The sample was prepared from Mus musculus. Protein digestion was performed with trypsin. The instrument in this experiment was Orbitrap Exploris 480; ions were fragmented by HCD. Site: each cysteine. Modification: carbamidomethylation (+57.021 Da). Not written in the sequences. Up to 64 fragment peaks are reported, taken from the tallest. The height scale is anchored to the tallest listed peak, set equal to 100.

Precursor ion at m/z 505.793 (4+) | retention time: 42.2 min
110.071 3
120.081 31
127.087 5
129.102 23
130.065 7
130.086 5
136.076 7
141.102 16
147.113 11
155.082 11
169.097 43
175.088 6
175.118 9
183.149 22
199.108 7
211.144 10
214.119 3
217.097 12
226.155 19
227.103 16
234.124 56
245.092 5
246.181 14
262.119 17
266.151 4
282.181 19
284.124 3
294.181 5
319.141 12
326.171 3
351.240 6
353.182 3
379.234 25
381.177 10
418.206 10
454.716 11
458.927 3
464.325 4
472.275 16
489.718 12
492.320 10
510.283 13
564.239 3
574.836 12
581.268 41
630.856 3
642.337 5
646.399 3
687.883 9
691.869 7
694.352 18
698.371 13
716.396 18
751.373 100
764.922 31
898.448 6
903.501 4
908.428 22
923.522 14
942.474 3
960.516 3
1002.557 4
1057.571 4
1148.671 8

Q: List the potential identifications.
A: PAIPLPGPEPKPKPEPEVK, secure, 99%

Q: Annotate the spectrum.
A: [(129.10, "y1-H2O"), (130.09, "y1-NH3"), (141.10, "a2"), (147.11, "y1"), (169.10, "b2"), (246.18, "y2"), (282.18, "b3"), (284.12, "int GPE"), (326.17, "int PEV"), (351.24, "a4"), (379.23, "b4"), (381.18, "int PGPE"), (458.93, "y12(3+)"), (464.33, "a5"), (472.28, "y4"), (492.32, "b5"), (510.28, "y14(3+)"), (574.84, "y10(2+)"), (646.40, "b7"), (687.88, "y12(2+)"), (698.37, "y6"), (716.40, "y13(2+)"), (764.92, "y14(2+)"), (923.52, "y8"), (1148.67, "y10")]

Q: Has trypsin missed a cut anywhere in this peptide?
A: There are none.